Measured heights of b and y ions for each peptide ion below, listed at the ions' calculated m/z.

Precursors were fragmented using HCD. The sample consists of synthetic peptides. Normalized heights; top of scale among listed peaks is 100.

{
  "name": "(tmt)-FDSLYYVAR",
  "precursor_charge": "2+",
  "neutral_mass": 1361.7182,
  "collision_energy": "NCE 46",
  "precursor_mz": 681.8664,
  "mz": [175.119, 246.156, 345.224, 377.239, 492.266, 508.288, 579.298, 671.351, 692.382, 784.435, 855.445, 871.467, 986.494, 1018.508],
  "h": [100, 16, 9, 17, 71, 10, 88, 6, 72, 2, 29, 19, 3, 3],
  "label": ["y1", "y2", "y3", "b1", "b2", "y4", "b3", "y5", "b4", "y6", "b5", "y7", "y8", "b6"]
}

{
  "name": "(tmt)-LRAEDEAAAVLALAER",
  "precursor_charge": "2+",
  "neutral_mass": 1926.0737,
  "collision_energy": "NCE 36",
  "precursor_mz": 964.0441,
  "mz": [175.119, 304.162, 343.254, 375.199, 488.283, 499.355, 543.293, 559.320, 570.393, 578.812, 628.346, 672.404, 684.888, 699.435, 720.406, 771.472, 776.948, 792.921, 812.467, 814.462, 842.509, 876.988, 943.505, 984.584, 1014.542, 1085.579, 1113.626, 1156.616, 1228.653, 1255.684, 1357.696, 1368.768, 1428.733, 1439.806, 1552.890, 1584.834, 1623.927, 1752.969],
  "h": [75, 4, 19, 8, 7, 15, 16, 7, 3, 68, 84, 7, 56, 20, 57, 5, 10, 8, 5, 97, 7, 11, 25, 24, 4, 9, 100, 20, 22, 19, 9, 11, 26, 15, 6, 1, 5, 23],
  "label": ["y1", "y2", "b1", "y3", "y4", "b2", "b8(2+)", "y5", "b3", "b9(2+)", "b10(2+)", "y6", "b11(2+)", "b4", "b12(2+)", "y7", "b13(2+)", "y15(2+)", "b14(2+)", "b5", "y8", "b15(2+)", "b6", "y10", "b7", "b8", "y11", "b9", "y12", "b10", "y13", "b11", "y14", "b12", "b13", "y15", "b14", "b15"]
}

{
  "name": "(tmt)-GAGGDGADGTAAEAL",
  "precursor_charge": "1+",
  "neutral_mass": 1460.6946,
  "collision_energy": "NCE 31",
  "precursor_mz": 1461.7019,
  "mz": [287.192, 358.229, 415.250, 472.272, 587.299, 644.320, 715.357, 830.384, 887.406, 988.453, 1059.490, 1130.528, 1259.570, 1330.607],
  "h": [7, 13, 7, 7, 100, 10, 14, 98, 11, 21, 24, 21, 30, 14],
  "label": ["b1", "b2", "b3", "b4", "b5", "b6", "b7", "b8", "b9", "b10", "b11", "b12", "b13", "b14"]
}

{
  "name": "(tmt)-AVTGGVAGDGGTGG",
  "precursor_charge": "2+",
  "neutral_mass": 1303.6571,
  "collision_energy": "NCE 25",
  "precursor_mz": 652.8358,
  "mz": [133.061, 234.108, 291.130, 301.207, 348.151, 400.276, 463.178, 501.323, 520.200, 558.345, 591.237, 615.366, 714.435, 785.472, 842.493, 957.520, 1014.542, 1071.563],
  "h": [6, 25, 5, 2, 7, 12, 4, 11, 17, 6, 16, 22, 100, 82, 24, 43, 20, 27],
  "label": ["y2", "y3", "y4", "b1", "y5", "b2", "y6", "b3", "y7", "b4", "y8", "b5", "b6", "b7", "b8", "b9", "b10", "b11"]
}

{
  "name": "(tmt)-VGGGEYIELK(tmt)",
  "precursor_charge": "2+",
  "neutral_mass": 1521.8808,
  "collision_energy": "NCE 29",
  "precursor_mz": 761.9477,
  "mz": [329.239, 376.276, 386.260, 443.282, 489.360, 500.303, 618.402, 629.346, 731.486, 792.409, 894.550, 905.493, 1034.536, 1080.614, 1137.635, 1147.620, 1194.657],
  "h": [79, 100, 11, 11, 81, 6, 42, 44, 24, 23, 42, 33, 71, 8, 18, 63, 99],
  "label": ["b1", "y1", "b2", "b3", "y2", "b4", "y3", "b5", "y4", "b6", "y5", "b7", "b8", "y7", "y8", "b9", "y9"]
}

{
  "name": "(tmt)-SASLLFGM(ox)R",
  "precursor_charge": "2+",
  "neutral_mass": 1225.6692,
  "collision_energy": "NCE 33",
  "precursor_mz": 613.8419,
  "mz": [175.119, 317.202, 379.176, 388.239, 475.271, 526.244, 588.355, 639.328, 701.440, 839.444, 848.508, 905.529, 910.482, 1052.565],
  "h": [83, 44, 4, 29, 33, 6, 97, 3, 100, 5, 39, 30, 4, 5],
  "label": ["y1", "b1", "y3", "b2", "b3", "y4", "b4", "y5", "b5", "y7", "b6", "b7", "y8", "b8"]
}

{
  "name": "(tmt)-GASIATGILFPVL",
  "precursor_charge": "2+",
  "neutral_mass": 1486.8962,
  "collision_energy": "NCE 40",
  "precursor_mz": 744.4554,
  "mz": [231.170, 287.192, 328.223, 358.229, 445.261, 475.292, 558.345, 629.382, 730.430, 787.451, 900.535, 1013.619],
  "h": [9, 2, 23, 5, 21, 3, 33, 28, 19, 100, 45, 17],
  "label": ["y2", "b1", "y3", "b2", "b3", "y4", "b4", "b5", "b6", "b7", "b8", "b9"]
}

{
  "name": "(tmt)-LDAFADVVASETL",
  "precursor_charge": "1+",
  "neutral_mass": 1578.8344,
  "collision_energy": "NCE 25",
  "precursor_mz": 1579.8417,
  "mz": [343.254, 458.281, 529.318, 676.387, 747.424, 862.451, 961.519, 1060.588, 1131.625, 1218.657, 1347.699, 1448.747],
  "h": [5, 29, 9, 19, 23, 72, 67, 100, 65, 24, 49, 27],
  "label": ["b1", "b2", "b3", "b4", "b5", "b6", "b7", "b8", "b9", "b10", "b11", "b12"]
}

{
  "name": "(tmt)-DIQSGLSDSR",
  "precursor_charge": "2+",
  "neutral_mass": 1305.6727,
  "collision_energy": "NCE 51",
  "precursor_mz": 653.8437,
  "mz": [175.119, 262.151, 345.197, 377.178, 458.281, 464.210, 586.340, 634.315, 673.372, 721.348, 730.393, 962.490],
  "h": [40, 100, 96, 2, 25, 1, 17, 1, 8, 1, 8, 2],
  "label": ["y1", "y2", "b1", "y3", "b2", "y4", "b3", "y6", "b4", "y7", "b5", "y9"]
}

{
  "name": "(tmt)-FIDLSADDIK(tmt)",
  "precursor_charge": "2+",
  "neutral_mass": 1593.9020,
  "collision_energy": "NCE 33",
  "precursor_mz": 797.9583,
  "mz": [376.276, 377.239, 489.360, 490.323, 604.387, 605.350, 718.434, 719.414, 790.451, 805.466, 876.503, 877.483, 990.567, 991.530, 1105.594, 1106.557, 1218.678, 1219.641],
  "h": [50, 59, 100, 25, 34, 75, 16, 12, 9, 9, 3, 12, 22, 19, 12, 28, 6, 6],
  "label": ["y1", "b1", "y2", "b2", "y3", "b3", "b4", "y4", "y5", "b5", "b6", "y6", "y7", "b7", "y8", "b8", "y9", "b9"]
}

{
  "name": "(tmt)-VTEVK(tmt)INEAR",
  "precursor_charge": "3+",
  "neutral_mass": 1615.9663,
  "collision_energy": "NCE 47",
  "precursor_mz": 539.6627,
  "mz": [175.119, 246.156, 329.239, 375.199, 430.286, 480.295, 489.242, 508.331, 529.830, 559.329, 564.873, 594.351, 602.326, 621.895, 644.875, 658.397, 686.416, 959.584, 1058.652, 1187.695, 1288.742],
  "h": [78, 100, 30, 7, 16, 2, 11, 54, 4, 63, 7, 4, 13, 15, 11, 26, 6, 3, 3, 4, 9],
  "label": ["y1", "y2", "b1", "y3", "b2", "y6(2+)", "y4", "b5(2+)", "y7(2+)", "b3", "b6(2+)", "y8(2+)", "y5", "b7(2+)", "y9(2+)", "b4", "b8(2+)", "y6", "y7", "y8", "y9"]
}

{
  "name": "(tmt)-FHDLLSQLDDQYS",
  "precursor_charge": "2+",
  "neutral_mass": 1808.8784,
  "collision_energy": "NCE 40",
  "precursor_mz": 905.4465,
  "mz": [106.050, 269.113, 377.239, 471.766, 514.298, 535.795, 629.324, 742.409, 855.493, 942.525, 1070.583, 1413.721],
  "h": [2, 3, 18, 8, 14, 4, 100, 47, 23, 8, 5, 1],
  "label": ["y1", "y2", "b1", "b6(2+)", "b2", "b7(2+)", "b3", "b4", "b5", "b6", "b7", "b10"]
}

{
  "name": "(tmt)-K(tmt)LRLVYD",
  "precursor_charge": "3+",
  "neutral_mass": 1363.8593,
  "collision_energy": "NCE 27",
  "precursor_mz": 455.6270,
  "mz": [134.045, 294.218, 297.108, 350.760, 428.810, 485.352, 534.887, 616.418],
  "h": [64, 21, 100, 4, 21, 11, 50, 21],
  "label": ["y1", "b1(2+)", "y2", "b2(2+)", "b3(2+)", "b4(2+)", "b5(2+)", "b6(2+)"]
}